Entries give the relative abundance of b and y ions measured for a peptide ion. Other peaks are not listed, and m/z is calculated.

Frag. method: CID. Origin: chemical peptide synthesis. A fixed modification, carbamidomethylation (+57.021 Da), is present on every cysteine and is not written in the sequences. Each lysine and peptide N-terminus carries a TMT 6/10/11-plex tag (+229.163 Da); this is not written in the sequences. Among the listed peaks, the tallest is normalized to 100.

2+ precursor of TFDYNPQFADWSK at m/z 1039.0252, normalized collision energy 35
331.218 5 b1
376.276 18 y1
463.308 18 y2
478.286 6 b2
491.763 3 y6^2
593.313 93 b3
604.319 1 y8^2
649.387 100 y3
661.341 3 y9^2
756.377 27 b4
764.414 17 y4
835.451 26 y5
870.419 82 b5
967.472 8 b6
982.520 21 y6
1095.531 13 b7
1110.578 5 y7
1207.631 85 y8
1242.599 13 b8
1313.636 13 b9
1321.674 20 y9
1428.663 70 b10
1484.737 55 y10
1599.764 2 y11
1614.743 6 b11
1701.775 5 b12
1746.833 5 y12

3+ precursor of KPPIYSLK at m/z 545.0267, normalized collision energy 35
188.642 2 y1^2
294.218 17 b1^2
342.744 6 b2^2
376.276 14 y1
391.270 1 b3^2
447.812 38 b4^2
475.300 3 y6^2
489.360 11 y2
523.826 69 y7^2
529.344 17 b5^2
572.860 12 b6^2
576.392 21 y3
587.428 34 b1
629.402 6 b7^2
739.455 100 y4
852.539 3 y5
894.618 2 b4
949.592 4 y6
1046.645 19 y7

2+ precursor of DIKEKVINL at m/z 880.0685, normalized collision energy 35
345.197 6 b1
458.281 2 b2
472.803 1 y6^2
651.431 27 y7^2
700.958 44 b6^2
707.974 60 y8^2
757.500 60 b7^2
814.521 100 b8^2
815.539 38 b3
944.582 16 b4
1301.840 5 b5
1400.908 1 b6
1414.940 4 y8

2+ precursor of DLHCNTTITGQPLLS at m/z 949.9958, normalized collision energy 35
345.197 6 b1
429.271 17 y4
458.281 2 b2
536.258 4 b7^2
557.329 1 y5
592.800 6 b8^2
595.340 5 b3
614.351 1 y6
643.324 6 b9^2
671.835 4 b10^2
715.398 6 y7
721.359 2 y13^2
735.864 100 b11^2
755.371 5 b4
777.901 3 y14^2
784.390 17 b12^2
828.483 5 y8
840.932 60 b13^2
869.414 10 b5
897.474 77 b14^2
929.530 14 y9
970.461 4 b6
1030.578 2 y10
1071.509 5 b7
1144.621 2 y11
1184.593 26 b8
1285.641 9 b9
1304.651 1 y12
1342.662 5 b10
1441.710 1 y13
1470.721 47 b11
1554.794 3 y14

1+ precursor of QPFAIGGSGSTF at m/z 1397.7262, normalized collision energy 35
455.282 2 b2
555.241 1 y6
602.350 22 b3
612.262 9 y7
673.387 62 b4
725.346 7 y8
786.471 83 b5
796.384 4 y9
843.493 23 b6
900.514 16 b7
943.452 1 y10
987.546 23 b8
1040.505 100 y11
1044.568 14 b9
1131.600 31 b10
1232.647 55 b11

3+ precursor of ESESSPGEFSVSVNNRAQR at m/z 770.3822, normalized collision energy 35
265.662 1 y4^2
303.178 2 y2
322.683 3 y5^2
359.213 17 b1
374.215 8 y3
379.704 2 y6^2
429.239 4 y7^2
446.245 7 b2
472.755 7 y8^2
522.289 6 y9^2
565.805 8 y10^2
575.287 28 b3
639.339 95 y11^2
644.359 9 y5
662.319 19 b4
703.860 14 y12^2
732.371 16 y13^2
749.352 100 b5
780.898 21 y14^2
824.414 26 y15^2
846.404 9 b6
857.470 10 y7
867.930 57 y16^2
903.426 23 b7
932.451 9 y17^2
944.502 10 y8
968.466 27 b16^2
975.967 67 y18^2
1003.984 16 b17^2
1032.468 67 b8
1043.570 2 y9
1068.014 70 b18^2
1130.603 3 y10
1179.537 10 b9
1266.569 8 b10
1365.637 4 b11
1452.669 1 b12
1560.788 1 y14

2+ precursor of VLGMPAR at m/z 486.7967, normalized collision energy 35
175.119 26 y1
329.239 39 b1
343.209 9 y3
442.323 21 b2
474.249 3 y4
499.344 34 b3
531.271 32 y5
630.385 100 b4
644.355 72 y6
727.437 6 b5
798.474 49 b6

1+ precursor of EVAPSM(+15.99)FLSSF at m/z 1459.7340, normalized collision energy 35
458.281 32 b2
529.318 82 b3
600.303 2 y5
626.371 6 b4
713.403 29 b5
747.338 1 y6
860.439 24 b6
931.423 80 y8
1002.460 41 y9
1007.507 51 b7
1101.529 12 y10
1120.591 100 b8
1207.623 64 b9
1294.655 60 b10

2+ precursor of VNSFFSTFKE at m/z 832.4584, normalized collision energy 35
329.239 19 b1
443.282 17 b2
505.318 22 y2
530.314 19 b3
611.321 2 y8^2
652.387 24 y3
677.382 32 b4
753.434 24 y4
758.932 100 b9^2
824.450 34 b5
840.466 27 y5
911.482 15 b6
987.535 42 y6
1012.530 10 b7
1134.603 19 y7
1159.599 10 b8
1221.635 15 y8
1335.678 38 y9

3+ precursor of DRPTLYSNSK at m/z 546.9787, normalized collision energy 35
188.642 2 y1^2
251.153 11 b2^2
289.179 1 y3^2
299.679 1 b3^2
332.695 8 y4^2
345.197 24 b1
350.203 8 b4^2
376.276 37 y1
406.745 15 b5^2
414.227 3 y5^2
463.308 53 y2
470.769 3 y6^2
488.277 39 b6^2
501.298 13 b2
521.293 3 y7^2
531.793 89 b7^2
569.819 5 y8^2
577.351 45 y3
588.814 22 b8^2
598.351 6 b3
632.330 23 b9^2
647.869 52 y9^2
664.383 100 y4
699.399 1 b4
812.483 9 b5
827.446 31 y5
940.530 8 y6
975.546 8 b6
1062.578 3 b7
1138.631 11 y8
1176.621 3 b8
1263.653 1 b9

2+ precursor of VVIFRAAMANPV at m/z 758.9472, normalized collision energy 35
215.139 3 y2
329.239 12 b1
400.219 4 y4
428.307 11 b2
458.303 8 b6^2
488.755 2 y9^2
493.821 7 b7^2
531.260 2 y5
541.391 10 b3
545.297 10 y10^2
559.341 7 b8^2
594.860 11 b9^2
602.297 3 y6
651.881 100 b10^2
673.334 3 y7
688.460 6 b4
700.408 40 b11^2
829.435 2 y8
844.561 3 b5
915.598 2 b6
976.503 8 y9
986.635 5 b7
1089.587 12 y10
1117.675 5 b8
1188.712 26 b9
1302.755 21 b10

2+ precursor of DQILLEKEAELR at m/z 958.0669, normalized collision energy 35
288.203 12 y2
345.197 11 b1
417.246 1 y3
473.256 13 b2
488.283 17 y4
586.340 13 b3
617.325 4 y5
649.908 2 b7^2
665.401 4 y9^2
699.424 16 b4
714.429 7 b8^2
721.943 3 y10^2
749.948 5 b9^2
785.972 100 y11^2
812.508 13 b5
814.469 16 b10^2
871.011 15 b11^2
941.551 29 b6
974.583 19 y6
1103.626 13 y7
1216.710 15 y8
1298.808 5 b7
1329.794 21 y9
1427.851 18 b8
1442.878 7 y10
1498.888 4 b9
1570.937 10 y11
1627.931 26 b10
1741.015 11 b11

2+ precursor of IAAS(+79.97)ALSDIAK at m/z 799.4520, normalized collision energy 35
343.254 52 b1
376.276 100 y1
414.291 32 b2
438.274 2 y6^2
447.313 23 y2
473.792 21 y7^2
485.328 26 b3
557.291 7 y8^2
560.397 87 y3
592.810 6 y9^2
628.328 23 y10^2
652.327 12 b4
675.424 30 y4
723.364 19 b5
762.456 90 y5
836.448 31 b6
875.540 31 y6
923.480 7 b7
946.577 70 y7
1038.507 42 b8
1113.575 7 y8
1151.591 16 b9
1184.613 9 y9
1222.628 33 b10
1255.650 34 y10

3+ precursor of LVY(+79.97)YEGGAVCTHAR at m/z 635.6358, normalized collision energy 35
242.635 3 y4^2
246.156 11 y2
322.650 18 y5^2
343.254 12 b1
372.185 30 y6^2
383.215 22 y3
407.703 16 y7^2
436.214 29 y8^2
442.323 23 b2
464.725 84 y9^2
484.263 44 y4
529.246 9 y10^2
610.777 17 y11^2
644.293 100 y5
685.352 60 b3
732.292 2 y12^2
743.362 61 y6
781.827 7 y13^2
814.399 17 y7
830.376 14 b12^2
848.416 44 b4
865.894 28 b13^2
871.420 19 y8
928.442 33 y9
977.458 50 b5
1034.480 14 b6
1057.484 3 y10
1091.501 16 b7
1162.538 26 b8
1261.607 8 b9